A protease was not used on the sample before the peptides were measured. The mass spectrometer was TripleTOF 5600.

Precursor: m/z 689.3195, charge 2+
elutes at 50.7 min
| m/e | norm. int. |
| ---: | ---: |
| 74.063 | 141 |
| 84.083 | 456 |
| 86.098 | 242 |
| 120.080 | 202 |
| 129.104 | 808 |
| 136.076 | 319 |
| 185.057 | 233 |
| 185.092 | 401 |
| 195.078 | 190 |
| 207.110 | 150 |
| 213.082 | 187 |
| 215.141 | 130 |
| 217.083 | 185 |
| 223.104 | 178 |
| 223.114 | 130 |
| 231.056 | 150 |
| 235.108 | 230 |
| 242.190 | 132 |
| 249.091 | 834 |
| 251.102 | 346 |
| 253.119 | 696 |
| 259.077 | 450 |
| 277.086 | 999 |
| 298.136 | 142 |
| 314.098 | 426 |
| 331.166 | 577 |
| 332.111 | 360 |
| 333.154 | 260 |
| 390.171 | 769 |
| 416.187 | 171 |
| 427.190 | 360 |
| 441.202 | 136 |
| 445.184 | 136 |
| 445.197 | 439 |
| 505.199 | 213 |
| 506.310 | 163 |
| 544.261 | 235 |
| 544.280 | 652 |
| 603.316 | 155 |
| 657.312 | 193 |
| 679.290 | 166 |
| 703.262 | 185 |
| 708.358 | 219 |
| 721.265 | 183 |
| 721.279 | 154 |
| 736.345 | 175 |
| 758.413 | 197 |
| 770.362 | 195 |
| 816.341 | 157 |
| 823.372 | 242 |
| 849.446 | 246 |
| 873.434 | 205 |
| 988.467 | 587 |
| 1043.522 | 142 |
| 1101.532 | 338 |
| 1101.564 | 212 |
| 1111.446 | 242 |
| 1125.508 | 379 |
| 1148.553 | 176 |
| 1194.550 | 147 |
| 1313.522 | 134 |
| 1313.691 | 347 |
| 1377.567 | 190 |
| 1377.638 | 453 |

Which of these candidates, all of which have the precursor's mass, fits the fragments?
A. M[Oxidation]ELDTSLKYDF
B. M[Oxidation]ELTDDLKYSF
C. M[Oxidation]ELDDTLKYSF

M[Oxidation]ELDDTLKYSF, listed as C. Count the b and y ions that match: 6 for A, 9 for B and 12 for C.

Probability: 99%
What each peak is:
* 253.119 = y2
* 416.187 = y3
* 544.280 = y4
* 758.413 = y6
* 873.434 = y7
* 988.467 = y8
* 1101.532 = y9
* 277.086 = b2
* 390.171 = b3
* 505.199 = b4
* 721.265 = b6
* 1125.508 = b9
* 235.108 = y2-H2O
* 259.077 = b2-H2O
* 441.202 = b4-CH4SO
* 703.262 = b6-H2O
* 770.362 = b7-CH4SO
* 816.341 = b7-H2O
* 1148.553 = b10-CH4SO
* 1194.550 = b10-H2O
* 249.091 = a2
* 1377.638 = p
* 215.141 = internal TL
* 217.083 = internal DT
* 251.102 = internal YS
* 314.098 = internal DDT-H2O
* 332.111 = internal DDT
* 445.197 = internal LDDT
* 86.098 = immonium L/I
* 120.080 = immonium F
* 136.076 = immonium Y